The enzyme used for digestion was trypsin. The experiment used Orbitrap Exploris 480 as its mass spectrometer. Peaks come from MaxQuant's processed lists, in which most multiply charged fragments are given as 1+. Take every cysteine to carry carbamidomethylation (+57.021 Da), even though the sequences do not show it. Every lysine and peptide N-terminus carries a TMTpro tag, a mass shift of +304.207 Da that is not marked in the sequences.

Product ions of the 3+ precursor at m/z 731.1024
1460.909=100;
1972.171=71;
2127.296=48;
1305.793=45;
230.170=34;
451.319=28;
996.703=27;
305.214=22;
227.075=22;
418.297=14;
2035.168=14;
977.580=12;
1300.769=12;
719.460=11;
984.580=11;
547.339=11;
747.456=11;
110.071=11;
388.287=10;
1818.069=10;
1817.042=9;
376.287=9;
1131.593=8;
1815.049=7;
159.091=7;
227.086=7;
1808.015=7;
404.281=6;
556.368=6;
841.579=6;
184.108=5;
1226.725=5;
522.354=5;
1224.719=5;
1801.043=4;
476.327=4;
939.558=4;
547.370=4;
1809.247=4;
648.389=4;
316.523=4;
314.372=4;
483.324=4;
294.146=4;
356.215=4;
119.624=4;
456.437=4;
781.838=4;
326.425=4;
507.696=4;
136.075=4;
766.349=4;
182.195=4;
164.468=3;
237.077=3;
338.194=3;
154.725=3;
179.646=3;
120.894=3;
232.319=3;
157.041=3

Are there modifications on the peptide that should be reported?
Yes, the peptide is modified: oxidation on M5.

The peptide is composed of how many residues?
A total of 10 residues.

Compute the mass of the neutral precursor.
First m/z − 1.00728, then × 3: 2190.285 Da.

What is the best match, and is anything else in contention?
- LETVM[+15.9949]WDIKK 0.99

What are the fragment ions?
159.091 [immonium W]; 305.214 [intact tag]; 418.297 [b1]; 451.319 [y1]; 547.339 [b2]; 556.368 [y4^2+]; 648.389 [b3]; 719.460 [a4]; 747.456 [b4]; 996.703 [y3]; 1131.593 [b7-CH4SO]

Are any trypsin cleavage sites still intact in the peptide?
1; cleavage was missed after K9.